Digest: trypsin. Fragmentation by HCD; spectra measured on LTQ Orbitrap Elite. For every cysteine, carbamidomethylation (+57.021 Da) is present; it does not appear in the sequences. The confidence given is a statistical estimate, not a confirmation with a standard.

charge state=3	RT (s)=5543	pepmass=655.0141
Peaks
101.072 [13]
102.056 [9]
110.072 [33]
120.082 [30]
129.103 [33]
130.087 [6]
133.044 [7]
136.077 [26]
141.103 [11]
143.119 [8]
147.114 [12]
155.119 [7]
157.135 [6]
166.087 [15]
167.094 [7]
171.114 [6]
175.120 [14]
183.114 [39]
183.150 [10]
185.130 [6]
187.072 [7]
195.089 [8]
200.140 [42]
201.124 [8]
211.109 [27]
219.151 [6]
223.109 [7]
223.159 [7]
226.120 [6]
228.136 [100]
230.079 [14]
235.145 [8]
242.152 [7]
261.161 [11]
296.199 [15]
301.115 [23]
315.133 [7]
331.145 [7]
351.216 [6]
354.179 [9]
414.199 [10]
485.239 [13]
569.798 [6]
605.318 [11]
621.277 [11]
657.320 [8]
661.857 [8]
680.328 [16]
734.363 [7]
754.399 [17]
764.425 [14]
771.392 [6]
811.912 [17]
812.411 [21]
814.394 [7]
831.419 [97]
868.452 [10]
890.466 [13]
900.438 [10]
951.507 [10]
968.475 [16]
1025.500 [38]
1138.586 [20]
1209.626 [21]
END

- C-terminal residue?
  That is arginine (R).

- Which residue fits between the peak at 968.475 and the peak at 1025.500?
  gap=57.025; residue=glycine (G); residue mass=57.021

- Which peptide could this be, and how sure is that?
  1. LNIN(+0.98)GGAIALGHPLGCTGAR, 0.99

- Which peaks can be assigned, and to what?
  110.072 -> immonium H, 133.044 -> immonium C(cam), 143.119 -> int(LG-CO), 157.135 -> int(AI-CO), 167.094 -> int(GH-CO), 171.114 -> int(LG), 175.120 -> y1, 185.130 -> int(AI), 195.089 -> int(GH), 200.140 -> a2, 211.109 -> b2-NH3, 228.136 -> b2, 230.079 -> int(N(+0.98)GG), 242.152 -> int(GAI), 301.115 -> int(N(+0.98)GGA), 331.145 -> int(LGC), 569.798 -> y11(2+), 605.318 -> y12(2+), 621.277 -> y6, 661.857 -> y13(2+), 734.363 -> y7, 811.912 -> y17(2+), 812.411 -> y17(2+)+i, 814.394 -> y8-NH3, 831.419 -> y8, 868.452 -> y18(2+), 968.475 -> y9, 1025.500 -> y10, 1138.586 -> y11, 1209.626 -> y12

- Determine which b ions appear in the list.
  b2.

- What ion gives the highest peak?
  You are looking at b2 at m/z 228.136, which corresponds to the first 2 residues (LN), charge 1+.